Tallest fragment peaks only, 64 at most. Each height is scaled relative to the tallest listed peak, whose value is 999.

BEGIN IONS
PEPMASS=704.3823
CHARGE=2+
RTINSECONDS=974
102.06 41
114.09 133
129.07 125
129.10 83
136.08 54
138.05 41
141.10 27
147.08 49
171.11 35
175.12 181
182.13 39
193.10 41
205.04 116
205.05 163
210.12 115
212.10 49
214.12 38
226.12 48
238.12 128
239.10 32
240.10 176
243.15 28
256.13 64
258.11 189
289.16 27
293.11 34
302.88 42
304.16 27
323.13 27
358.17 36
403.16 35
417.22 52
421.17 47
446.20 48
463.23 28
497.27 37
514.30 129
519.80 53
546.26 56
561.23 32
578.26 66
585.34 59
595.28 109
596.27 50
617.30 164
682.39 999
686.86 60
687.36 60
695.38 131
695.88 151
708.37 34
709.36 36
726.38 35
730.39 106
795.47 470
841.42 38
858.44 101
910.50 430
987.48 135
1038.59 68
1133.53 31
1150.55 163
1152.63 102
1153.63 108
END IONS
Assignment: (ac)-VNNKDLPAPIER
Confidence: high
Calculated mass: 1406.7518 Da; Explained intensity: 57%; Bonds covered: 9 of 11
Annotated peaks: E immonium 102.06 | a1 114.09 | y1 175.12 | b2-H2O 238.12 | b2-NH3 239.10 | int(NK) 243.15 | b2 256.13 | y2 304.16 | int(NKD) 358.17 | y4-NH3 497.27 | y4 514.30 | y9 2+ 519.80 | y5 585.34 | b5-H2O 595.28 | b5-NH3 596.27 | y6 682.39 | precursor-H2O 2+ 695.38 | precursor-NH3 2+ 695.88 | b6-H2O 708.37 | b6-NH3 709.36 | b6 726.38 | y7 795.47 | y8 910.50 | y9 1038.59 | y10 1152.63 | y10 M+1 1153.63

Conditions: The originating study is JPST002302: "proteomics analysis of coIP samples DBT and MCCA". Sample organism: Mus musculus. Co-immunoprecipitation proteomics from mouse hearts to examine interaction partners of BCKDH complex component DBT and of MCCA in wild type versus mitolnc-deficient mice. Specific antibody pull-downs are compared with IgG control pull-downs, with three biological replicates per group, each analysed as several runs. Sample details: treatment: IgG control pull-down. The peptides come from proteins digested with trypsin. Instrument = Q Exactive; fragmentation = HCD.